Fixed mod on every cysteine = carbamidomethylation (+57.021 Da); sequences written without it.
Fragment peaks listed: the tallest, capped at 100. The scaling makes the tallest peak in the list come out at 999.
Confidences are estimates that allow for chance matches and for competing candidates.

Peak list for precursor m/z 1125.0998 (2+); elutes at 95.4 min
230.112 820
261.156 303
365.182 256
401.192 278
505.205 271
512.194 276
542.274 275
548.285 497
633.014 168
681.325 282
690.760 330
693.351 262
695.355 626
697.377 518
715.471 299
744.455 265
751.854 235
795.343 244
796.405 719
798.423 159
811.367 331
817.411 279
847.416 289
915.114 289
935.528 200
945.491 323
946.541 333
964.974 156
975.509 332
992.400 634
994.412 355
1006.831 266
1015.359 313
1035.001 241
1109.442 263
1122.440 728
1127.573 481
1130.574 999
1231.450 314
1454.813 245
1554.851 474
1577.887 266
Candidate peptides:
  [+26.0157]-NFFLFTPLLPSVTNGTVEAR, 40%
  anything else, 60%
Neutral mass: 2248.185 Da
Annotation: b4 = 548.285; b5 = 695.355; b6 = 796.405; y8 = 847.416; y11 = 1130.574; y15 = 1554.851

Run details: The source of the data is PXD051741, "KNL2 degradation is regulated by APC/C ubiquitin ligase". Material from Arabidopsis thaliana was analysed. Proteolysis: trypsin. Instrument | maXis.